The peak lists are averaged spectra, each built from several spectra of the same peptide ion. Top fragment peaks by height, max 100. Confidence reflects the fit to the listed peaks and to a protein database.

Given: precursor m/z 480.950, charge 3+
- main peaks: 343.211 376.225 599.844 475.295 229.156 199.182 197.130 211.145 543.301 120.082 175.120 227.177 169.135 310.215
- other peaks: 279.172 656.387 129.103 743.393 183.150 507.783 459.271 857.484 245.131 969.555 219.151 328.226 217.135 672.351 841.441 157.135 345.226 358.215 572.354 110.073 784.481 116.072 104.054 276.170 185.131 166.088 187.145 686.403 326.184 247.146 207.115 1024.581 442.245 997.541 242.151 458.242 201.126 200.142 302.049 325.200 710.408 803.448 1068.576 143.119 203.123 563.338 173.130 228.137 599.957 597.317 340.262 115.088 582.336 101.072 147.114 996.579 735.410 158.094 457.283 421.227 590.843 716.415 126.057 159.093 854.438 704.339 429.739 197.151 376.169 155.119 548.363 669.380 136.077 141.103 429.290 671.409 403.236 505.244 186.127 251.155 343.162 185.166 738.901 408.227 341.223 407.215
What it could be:
1. LLLAGVM[Oxidation]LRDPAR (prob. 90%)
Modifications: oxidation on M7 | Monoisotopic mass: 1439.8283 Da | Bond coverage: 5 of 12
Explained peaks:
343.211  y3
199.182  a2
175.120  y1
227.177  b2
104.054  immonium M
326.184  y3-NH3
242.151  LAG internal
458.242  y4
325.200  y3-H2O
228.137  AGV internal
597.317  y5-NH3
340.262  b3
158.094  y1-NH3
341.223  LAGV internal

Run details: The sample derives from Escherichia coli. Fragmentation technique: HCD.